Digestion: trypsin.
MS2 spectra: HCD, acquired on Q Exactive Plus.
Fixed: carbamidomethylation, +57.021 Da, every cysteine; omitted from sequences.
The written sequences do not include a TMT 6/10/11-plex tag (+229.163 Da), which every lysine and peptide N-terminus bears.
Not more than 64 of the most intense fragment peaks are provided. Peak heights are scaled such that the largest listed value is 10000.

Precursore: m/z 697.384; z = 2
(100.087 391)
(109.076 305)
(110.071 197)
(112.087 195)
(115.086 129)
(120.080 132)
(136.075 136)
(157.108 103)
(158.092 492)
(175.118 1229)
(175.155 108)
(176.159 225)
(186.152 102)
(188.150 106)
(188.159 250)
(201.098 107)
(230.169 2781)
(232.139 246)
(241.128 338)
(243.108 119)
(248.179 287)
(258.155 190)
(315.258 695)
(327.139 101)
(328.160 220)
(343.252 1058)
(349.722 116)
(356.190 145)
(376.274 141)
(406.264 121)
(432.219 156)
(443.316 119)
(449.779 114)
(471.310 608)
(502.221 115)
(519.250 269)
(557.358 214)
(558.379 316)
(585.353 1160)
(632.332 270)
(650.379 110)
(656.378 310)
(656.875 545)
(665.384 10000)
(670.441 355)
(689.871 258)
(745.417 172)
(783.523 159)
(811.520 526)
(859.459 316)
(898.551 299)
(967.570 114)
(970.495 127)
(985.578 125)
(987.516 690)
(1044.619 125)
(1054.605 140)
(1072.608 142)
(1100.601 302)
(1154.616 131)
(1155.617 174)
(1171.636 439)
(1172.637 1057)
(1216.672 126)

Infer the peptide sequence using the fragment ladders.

The 2+ precursor at m/z 697.384 corresponds to a neutral mass of 1392.753 Da.

b ladder as read from the N-terminus, with a proton (1.007) as the base:
b1 343.252: +342.245 = L/I with the terminal +229.16
b2 471.310: +128.058 = Q
b3 585.353: +114.043 = N
b5 811.520: +226.167 = a mass that would fit L/I + L/I
b6 898.551: +87.031 = S
b7 985.578: +87.027 = S
b8 1072.608: +87.030 = S
Delta (MH+ - H2O - last b): 303.14 = tentatively M(+15.99) + R, order unknown

Sequence with mass gaps: LQN[226.167]SSS[303.14]. I and L are not distinguished.

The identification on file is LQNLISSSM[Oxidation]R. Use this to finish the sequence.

226.167 Da is LI, whose residues add up to 226.168.
303.14 Da is M[Oxidation]R, whose residues add up to 303.137.
The whole peptide comes to 1392.760 Da, against 1392.753 measured.

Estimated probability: 99%
Fragment assignments: 665.384 p-CH4SO++ | 230.169 cleaved tag | 175.118 y1 | 585.353 b3 | 343.252 b1 | 315.258 a1 | 987.516 y9-CH4SO | 471.310 b2 | 811.520 b5 | 158.092 y1-NH3 | 859.459 y8-CH4SO | 898.551 b6 | 632.332 y6-CH4SO | 519.250 y5-CH4SO | 557.358 a3 | 112.087 Imm-R-NH3 | 258.155 y2-CH4SO | 745.417 y7-CH4SO | 783.523 a5 | 432.219 y4-CH4SO | 356.190 internal-QNL | 1072.608 b8 | 1054.605 b8-H2O | 985.578 b7 | 1044.619 a8 | 443.316 a2 | 967.570 b7-H2O | 157.108 y1-H2O